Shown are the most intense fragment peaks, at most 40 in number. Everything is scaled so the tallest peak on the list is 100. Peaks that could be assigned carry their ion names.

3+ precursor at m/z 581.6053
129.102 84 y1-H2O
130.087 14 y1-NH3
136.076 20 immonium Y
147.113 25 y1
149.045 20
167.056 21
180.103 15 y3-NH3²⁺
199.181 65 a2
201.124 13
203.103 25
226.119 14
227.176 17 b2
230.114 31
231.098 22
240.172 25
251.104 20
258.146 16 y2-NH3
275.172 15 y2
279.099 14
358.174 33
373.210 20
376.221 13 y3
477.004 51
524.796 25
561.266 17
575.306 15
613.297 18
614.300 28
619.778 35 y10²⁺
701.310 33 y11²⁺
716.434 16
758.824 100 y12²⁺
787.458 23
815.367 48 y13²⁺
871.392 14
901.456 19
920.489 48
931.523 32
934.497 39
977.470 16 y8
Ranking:
#1 ILDYSC(pam)SQDRDTQK [75%]
Neutral mass: 1741.794 Da

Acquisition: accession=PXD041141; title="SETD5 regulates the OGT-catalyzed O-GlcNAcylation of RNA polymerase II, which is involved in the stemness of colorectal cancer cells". Sample species: Homo sapiens. Sample conditions: strain: HEK293T; material: cells, anti-FLAG immunoprecipitate (SETD5 gel band); genotype: Flag-SETD5 and OGT overexpression; treatment: Thiamet-G (OGA inhibitor); extract: anti-FLAG immunoprecipitation, in-gel tryptic digest. Protein cleavage by trypsin. Peptides were fragmented with HCD and the spectra were recorded on Orbitrap Fusion Lumos.